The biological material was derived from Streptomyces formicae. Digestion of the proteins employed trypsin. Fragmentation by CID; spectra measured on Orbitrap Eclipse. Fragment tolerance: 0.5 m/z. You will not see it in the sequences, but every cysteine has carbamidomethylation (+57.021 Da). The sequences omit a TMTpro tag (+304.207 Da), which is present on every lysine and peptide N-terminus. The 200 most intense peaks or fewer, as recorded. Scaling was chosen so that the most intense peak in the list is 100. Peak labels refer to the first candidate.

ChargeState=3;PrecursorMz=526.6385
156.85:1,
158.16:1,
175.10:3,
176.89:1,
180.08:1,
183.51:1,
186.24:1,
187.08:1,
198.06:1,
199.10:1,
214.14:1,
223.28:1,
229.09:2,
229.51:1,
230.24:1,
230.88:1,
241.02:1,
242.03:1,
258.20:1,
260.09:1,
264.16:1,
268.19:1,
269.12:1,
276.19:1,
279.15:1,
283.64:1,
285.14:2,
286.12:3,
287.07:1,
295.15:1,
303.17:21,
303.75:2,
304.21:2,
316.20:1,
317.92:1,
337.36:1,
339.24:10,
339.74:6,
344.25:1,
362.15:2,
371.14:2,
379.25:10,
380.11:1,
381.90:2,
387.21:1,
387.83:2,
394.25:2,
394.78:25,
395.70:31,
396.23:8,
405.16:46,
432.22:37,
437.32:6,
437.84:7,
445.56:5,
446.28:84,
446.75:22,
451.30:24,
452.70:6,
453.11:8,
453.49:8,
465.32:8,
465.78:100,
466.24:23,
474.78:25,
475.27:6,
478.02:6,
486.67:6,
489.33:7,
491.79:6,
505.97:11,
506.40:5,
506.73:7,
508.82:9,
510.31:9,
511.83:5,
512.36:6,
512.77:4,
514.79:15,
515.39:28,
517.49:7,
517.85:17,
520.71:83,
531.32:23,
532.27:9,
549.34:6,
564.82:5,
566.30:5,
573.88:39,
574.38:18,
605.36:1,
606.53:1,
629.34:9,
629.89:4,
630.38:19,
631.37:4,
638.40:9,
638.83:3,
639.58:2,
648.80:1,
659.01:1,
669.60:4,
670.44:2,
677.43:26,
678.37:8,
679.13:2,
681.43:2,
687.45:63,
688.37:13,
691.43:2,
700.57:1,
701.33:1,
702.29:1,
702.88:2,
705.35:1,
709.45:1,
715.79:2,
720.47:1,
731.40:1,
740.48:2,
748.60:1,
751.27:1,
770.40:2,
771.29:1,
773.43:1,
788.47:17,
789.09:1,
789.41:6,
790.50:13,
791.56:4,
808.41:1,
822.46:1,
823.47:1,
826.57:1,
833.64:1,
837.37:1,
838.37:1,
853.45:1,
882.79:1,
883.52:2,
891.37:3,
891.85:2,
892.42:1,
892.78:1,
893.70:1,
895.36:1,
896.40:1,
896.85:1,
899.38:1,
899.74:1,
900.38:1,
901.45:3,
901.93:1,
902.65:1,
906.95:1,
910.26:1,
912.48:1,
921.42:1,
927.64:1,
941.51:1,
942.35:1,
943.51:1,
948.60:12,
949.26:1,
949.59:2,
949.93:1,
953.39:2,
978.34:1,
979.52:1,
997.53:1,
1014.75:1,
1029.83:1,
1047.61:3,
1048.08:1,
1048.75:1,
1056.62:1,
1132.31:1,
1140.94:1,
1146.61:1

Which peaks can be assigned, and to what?
175.10: y1; 303.17: y2; 432.22: y3; 531.32: y4; 630.38: y5; 687.45: y6; 788.47: y7; 394.78: y7++; 901.45: y8; 451.30: y8++; 549.34: b2; 677.43: b3; 339.24: b3++; 790.50: b4; 395.70: b4++; 446.28: b5++; 948.60: b6; 474.78: b6++; 1047.61: b7; 573.88: b8++; 638.40: b9++; 770.40: y7-H2O; 437.32: b5-H2O++; 465.78: b6-H2O++; 629.34: b9-H2O++; 515.39: y9++ or b7-H2O++; 520.71: precursor-H2O+++; 532.27: y4 isotope; 631.37: y5 isotope; 678.37: b3 isotope; 688.37: y6 isotope; 771.29: y7-H2O isotope; 791.56: b4 isotope

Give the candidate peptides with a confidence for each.
MLQLTGVVEQR
Assignment confidence: high

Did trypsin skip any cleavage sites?
Zero missed sites.

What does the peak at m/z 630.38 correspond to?
m/z 630.38 represents y5, namely the last 5 residues (VVEQR), charge 1+.

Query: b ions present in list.
b2, b3, b4, b5, b6, b7, b8 and b9.

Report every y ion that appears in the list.
y1, y2, y3, y4, y5, y6, y7 and y8.